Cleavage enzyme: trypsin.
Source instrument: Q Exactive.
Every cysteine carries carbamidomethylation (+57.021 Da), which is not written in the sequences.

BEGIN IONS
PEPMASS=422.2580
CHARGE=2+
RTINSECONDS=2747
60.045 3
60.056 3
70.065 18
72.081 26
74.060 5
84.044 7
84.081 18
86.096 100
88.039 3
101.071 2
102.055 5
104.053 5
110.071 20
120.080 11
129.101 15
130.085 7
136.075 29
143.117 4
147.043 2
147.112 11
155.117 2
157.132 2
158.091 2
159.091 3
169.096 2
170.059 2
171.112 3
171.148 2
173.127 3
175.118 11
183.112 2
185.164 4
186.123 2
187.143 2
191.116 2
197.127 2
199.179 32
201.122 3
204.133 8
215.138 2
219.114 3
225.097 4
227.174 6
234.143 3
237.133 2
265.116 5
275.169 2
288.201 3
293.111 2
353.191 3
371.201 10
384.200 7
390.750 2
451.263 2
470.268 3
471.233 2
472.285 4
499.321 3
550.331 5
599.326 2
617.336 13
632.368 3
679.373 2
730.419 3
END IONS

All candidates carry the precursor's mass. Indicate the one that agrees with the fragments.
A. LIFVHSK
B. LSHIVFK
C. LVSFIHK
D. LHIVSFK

A
Count the b and y ions that match: 7 for A, 5 for B, 2 for C and 3 for D.

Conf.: 99%
Peak assignments: 147.11 -> y1; 234.14 -> y2; 371.20 -> y3; 470.27 -> y4; 617.34 -> y5; 730.42 -> y6; 227.17 -> b2; 129.10 -> y1-H2O; 130.09 -> y1-NH3; 353.19 -> y3-H2O; 599.33 -> y5-H2O; 199.18 -> a2; 225.10 -> HS internal; 237.13 -> VH internal; 384.20 -> FVH internal; 471.23 -> FVHS internal; 60.05 -> immonium S; 72.08 -> immonium V; 84.08 -> immonium K-NH3; 86.10 -> immonium L/I; 110.07 -> immonium H; 120.08 -> immonium F